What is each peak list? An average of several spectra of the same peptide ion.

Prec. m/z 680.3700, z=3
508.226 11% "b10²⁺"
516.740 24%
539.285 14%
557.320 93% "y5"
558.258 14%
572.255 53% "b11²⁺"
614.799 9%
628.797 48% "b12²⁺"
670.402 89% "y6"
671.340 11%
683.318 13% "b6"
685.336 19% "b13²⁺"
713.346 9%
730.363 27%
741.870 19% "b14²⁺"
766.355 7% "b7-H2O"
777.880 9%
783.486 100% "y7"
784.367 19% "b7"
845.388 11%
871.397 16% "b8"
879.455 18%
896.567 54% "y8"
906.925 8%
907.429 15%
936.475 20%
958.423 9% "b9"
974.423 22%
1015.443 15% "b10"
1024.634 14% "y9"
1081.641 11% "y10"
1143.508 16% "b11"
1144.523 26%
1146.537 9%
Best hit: KHC[+57.0215]ASVTSSGQLILPEALK, confident, 99%
Mods: carbamidomethylation on C3; Explained intensity: 71%; Cleavages seen: 9 of 18; Residues whose order the peaks leave open: K1-V6, P15-K19

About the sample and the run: Origin (species): Zea mays. MS2 fragmentation method: CID.